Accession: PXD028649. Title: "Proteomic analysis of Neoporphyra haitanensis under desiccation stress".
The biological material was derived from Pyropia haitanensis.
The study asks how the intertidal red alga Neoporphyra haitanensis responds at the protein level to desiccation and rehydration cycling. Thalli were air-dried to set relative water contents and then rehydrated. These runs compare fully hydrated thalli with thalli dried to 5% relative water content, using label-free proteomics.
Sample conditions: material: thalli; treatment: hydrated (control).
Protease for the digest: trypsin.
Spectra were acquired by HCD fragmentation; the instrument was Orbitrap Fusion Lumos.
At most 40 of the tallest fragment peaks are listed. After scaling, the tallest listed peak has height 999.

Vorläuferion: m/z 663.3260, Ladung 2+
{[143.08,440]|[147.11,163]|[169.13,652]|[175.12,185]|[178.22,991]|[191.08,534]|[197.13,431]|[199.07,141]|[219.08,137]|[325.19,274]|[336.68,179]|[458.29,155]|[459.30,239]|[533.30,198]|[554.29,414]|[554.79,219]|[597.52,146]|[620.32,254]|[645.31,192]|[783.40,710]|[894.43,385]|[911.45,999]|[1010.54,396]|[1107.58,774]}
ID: SMPVQYSSEGIK
Probability correct: 0.99
Formula: C57H92N14O20S
Theoretical neutral mass: 1324.6333 Da
Mass error: +3.1 ppm
Share of listed intensity explained: 59%
Backbone bonds with an ion: 5 of 11
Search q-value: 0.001
Neutral mass: 1324.637 Da
Cleavage: one end was not made by the enzyme
Stretches of unproven order: S1-M2, P3-V4, Y6-S7, S8-I11
Peak assignments:
* 147.11 = y1
* 169.13 = internal PV-CO
* 191.08 = a2
* 197.13 = internal PV
* 219.08 = b2
* 533.30 = y5
* 554.29 = y10(2+)
* 783.40 = y7
* 894.43 = y8-NH3
* 911.45 = y8
* 1107.58 = y10